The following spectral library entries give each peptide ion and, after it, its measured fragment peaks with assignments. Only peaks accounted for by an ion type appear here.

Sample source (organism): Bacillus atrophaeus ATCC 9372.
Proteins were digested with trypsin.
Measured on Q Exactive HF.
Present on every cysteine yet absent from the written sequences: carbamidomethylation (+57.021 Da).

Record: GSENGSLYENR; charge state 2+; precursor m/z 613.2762
256.092 → 4136 <b3-18>
418.206 → 4369 <y3>
581.264 → 10000 <y4>
694.351 → 6497 <y5>
838.398 → 4482 <y7>
952.438 → 3064 <y8>
Estimated confidence: 99%

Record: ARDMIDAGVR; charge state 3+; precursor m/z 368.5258
86.097 → 10000 <immonium L/I>
88.040 → 470 <immonium D>
158.092 → 509 <y1-17>
175.119 → 1689 <y1>
274.186 → 443 <y2>
331.208 → 3049 <y3>
343.171 → 2930 <b3>
402.245 → 3015 <y4>
446.217 → 1322 <a4>
474.212 → 4385 <b4>
499.261 → 812 <y5-18>
517.272 → 3545 <y5>
559.300 → 526 <a5>
587.297 → 694 <b5>
702.322 → 764 <b6>
Estimated confidence: 99%